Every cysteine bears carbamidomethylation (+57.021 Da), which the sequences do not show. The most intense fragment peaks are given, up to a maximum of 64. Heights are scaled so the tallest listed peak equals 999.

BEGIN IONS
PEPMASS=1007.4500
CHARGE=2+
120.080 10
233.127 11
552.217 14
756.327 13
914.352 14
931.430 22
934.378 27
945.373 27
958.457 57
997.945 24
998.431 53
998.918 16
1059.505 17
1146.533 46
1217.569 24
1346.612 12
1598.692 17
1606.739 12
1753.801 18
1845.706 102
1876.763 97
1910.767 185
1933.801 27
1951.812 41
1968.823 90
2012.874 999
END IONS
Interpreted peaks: imm(F) at 120.08; y(9)+ at 958.46; p-H2O++ at 998.43; p-NH3++ at 998.92; y(10)+ at 1059.51; y(11)+ at 1146.53; y(12)+ at 1217.57; y(13)+ at 1346.61; y(15)+ at 1606.74; y(16)+ at 1753.80
Proposed sequence: EMFPYEASTPTGISASCR(+10.01)
How sure: 90%
Close rivals: n/a
PTMs: a heavy SILAC label on R18
Elemental formula: C79[13C]6H130N18[15N]4O30S2
Monoisotopic mass: 2012.8847 Da
Explained intensity: 13%
Organism: Homo sapiens
Measured neutral mass: 2012.885 Da
Residues whose order the peaks leave open: E1-M2, P4-Y5, P10-R18

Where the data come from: The biological source of the sample is Homo sapiens. Enzyme used for proteolysis: trypsin. Instrument = Orbitrap Fusion Lumos. The peak lists were processed by MaxQuant, which moves fragments of known charge to their 1+ m/z.